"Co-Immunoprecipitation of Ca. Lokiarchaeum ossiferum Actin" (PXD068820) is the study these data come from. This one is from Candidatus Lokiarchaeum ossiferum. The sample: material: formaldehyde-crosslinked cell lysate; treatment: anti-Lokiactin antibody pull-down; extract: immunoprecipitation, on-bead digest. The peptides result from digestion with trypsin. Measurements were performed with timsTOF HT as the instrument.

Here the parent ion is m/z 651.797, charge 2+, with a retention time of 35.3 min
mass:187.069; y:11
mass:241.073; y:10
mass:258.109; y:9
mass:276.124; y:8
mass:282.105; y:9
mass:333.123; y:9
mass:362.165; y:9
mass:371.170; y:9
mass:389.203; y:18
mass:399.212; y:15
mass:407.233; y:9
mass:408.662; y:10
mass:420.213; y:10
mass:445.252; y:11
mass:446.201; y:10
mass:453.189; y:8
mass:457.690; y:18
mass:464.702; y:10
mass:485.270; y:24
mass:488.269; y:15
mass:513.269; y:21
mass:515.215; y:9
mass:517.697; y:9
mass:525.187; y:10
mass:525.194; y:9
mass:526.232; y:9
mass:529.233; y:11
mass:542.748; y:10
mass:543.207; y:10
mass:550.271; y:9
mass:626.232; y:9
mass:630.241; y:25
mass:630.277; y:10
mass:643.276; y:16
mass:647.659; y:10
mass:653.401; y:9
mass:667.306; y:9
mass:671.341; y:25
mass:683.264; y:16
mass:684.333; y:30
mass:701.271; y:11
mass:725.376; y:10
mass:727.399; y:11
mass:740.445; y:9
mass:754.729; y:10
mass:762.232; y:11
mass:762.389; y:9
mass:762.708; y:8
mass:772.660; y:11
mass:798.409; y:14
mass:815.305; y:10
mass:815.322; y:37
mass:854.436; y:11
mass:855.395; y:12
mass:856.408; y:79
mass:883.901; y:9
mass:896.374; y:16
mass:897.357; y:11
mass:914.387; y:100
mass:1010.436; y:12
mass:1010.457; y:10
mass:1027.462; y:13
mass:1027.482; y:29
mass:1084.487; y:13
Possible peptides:
- DDPSQSANVLGEA - firm
Elemental formula: C52H83N15O24
Calculated monoisotopic mass: 1301.5735 Da
Matched intensity: 35%
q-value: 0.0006
Species: Staphylococcus aureus
Cleavage: one end was not made by the enzyme
Peak assignments:
y3 276.124
y4 389.203
y5 488.269
b5 543.207
b6 630.241
b7 701.271
b8 815.322
b9 914.387
b10 1027.462
b11 1084.487
y3-H2O 258.109
b5-H2O 525.194
b7-H2O 683.264
b9-H2O 896.374
b9-NH3 897.357
b10-NH3 1010.436
precursor-NH3++ 643.276